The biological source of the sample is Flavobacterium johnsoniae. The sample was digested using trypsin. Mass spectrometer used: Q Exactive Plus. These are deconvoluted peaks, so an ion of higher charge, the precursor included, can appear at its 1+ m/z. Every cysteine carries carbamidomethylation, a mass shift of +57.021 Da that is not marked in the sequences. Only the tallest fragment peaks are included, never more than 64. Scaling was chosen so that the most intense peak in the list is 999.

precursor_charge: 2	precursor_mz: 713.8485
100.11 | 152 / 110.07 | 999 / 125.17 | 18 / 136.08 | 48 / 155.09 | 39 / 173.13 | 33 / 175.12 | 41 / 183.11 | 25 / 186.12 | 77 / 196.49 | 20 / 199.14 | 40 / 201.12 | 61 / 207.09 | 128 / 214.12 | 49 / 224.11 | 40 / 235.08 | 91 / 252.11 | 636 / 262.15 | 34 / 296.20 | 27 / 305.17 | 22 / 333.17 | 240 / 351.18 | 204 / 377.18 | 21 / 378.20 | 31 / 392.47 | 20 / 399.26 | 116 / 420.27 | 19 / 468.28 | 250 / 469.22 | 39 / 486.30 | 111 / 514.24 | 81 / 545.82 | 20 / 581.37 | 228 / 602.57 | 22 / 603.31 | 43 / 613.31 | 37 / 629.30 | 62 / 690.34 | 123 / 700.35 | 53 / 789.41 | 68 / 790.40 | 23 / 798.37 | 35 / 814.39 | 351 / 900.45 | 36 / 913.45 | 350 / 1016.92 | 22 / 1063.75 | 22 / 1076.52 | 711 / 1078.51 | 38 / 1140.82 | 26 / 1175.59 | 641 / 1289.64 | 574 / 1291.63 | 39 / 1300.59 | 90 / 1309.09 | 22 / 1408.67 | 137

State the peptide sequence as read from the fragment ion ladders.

Neutral mass 1425.682 Da (precursor m/z 713.8485, 2+).

y series from the C-terminal end, starting value H2O + H+ (19.018):
y1 175.12: +156.10 = R
y2 262.15: +87.03 = S
y? 629.30: +367.15 = residues left unassigned
y? 700.35: +71.05 = A
y? 814.39: +114.04 = N
y? 913.45: +99.06 = V
y? 1076.52: +163.07 = Y
y? 1175.59: +99.07 = V
y? 1289.64: +114.05 = N
Remainder from the last y ion to MH+: 137.05 = H

For the b series, read from the N-terminus and start from a proton (1.007):
b2 252.11: +251.10 = a gap that could be H + N
b3 351.18: +99.07 = V
b4 514.24: +163.06 = Y
b5 613.31: +99.07 = V

Putting the steps together: HNVYVNA(367.15 Da)SR. This is not a full sequence.

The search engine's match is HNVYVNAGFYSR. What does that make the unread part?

GFY accounts for the 367.15 gap (calc. 367.153).
Total: 1425.679 Da calculated, 1425.682 Da from the precursor.

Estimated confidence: confident
Assigned peaks: y1 at 175.12, y2 at 262.15, y5 at 629.30, y6 at 700.35, y7 at 814.39, y8 at 913.45, y9 at 1076.52, y10 at 1175.59, y11 at 1289.64, b2 at 252.11, b3 at 351.18, b4 at 514.24, b5 at 613.31, b2-NH3 at 235.08, b3-H2O at 333.17, a2 at 224.11, internal NV-CO at 186.12, internal NV at 214.12, internal NVY at 377.18, imm(H) at 110.07, imm(Y) at 136.08